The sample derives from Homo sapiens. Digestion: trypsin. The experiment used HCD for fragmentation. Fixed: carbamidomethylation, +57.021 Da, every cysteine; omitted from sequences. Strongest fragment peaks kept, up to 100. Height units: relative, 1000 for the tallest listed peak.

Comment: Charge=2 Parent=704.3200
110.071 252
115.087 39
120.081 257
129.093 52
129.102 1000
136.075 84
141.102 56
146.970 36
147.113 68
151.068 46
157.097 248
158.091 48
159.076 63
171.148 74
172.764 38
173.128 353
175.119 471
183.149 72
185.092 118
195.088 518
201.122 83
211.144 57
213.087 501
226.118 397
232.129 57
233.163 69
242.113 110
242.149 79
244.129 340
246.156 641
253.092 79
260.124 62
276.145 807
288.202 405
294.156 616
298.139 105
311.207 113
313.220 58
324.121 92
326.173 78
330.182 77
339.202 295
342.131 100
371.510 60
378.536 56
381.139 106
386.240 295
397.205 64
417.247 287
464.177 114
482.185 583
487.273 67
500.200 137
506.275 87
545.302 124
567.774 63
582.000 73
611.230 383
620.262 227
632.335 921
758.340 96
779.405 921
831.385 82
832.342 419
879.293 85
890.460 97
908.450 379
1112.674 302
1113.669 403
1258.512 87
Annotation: F immonium = 120.081, y1-NH3 = 158.091, y1 = 175.119, a2 = 213.087, internal TGT-H2O = 242.113, internal TGT = 260.124, y2 = 288.202, b3-H2O = 324.121, b3 = 342.131, b4-H2O = 381.139, y3 = 417.247, b5-H2O = 482.185, b5 = 500.200, y4 = 545.302, b6-H2O = 611.230, y5 = 632.335, y6 = 779.405, y7 = 908.450
First choice: (pyro)-QETGTEFSQELR
Assignment confidence: near certain, 99%
Modifications: cyclisation to pyroglutamate on the N-terminus; Molecular formula: C59H90N16O24; Monoisotopic mass: 1406.6314 Da; Precursor mass error: -4.2 ppm; Matched intensity: 38%; Bonds covered: 8 of 11; Species: Homo sapiens; Neutral mass: 1406.625 Da; Stretches of unproven order: Q1-T3, G4-T5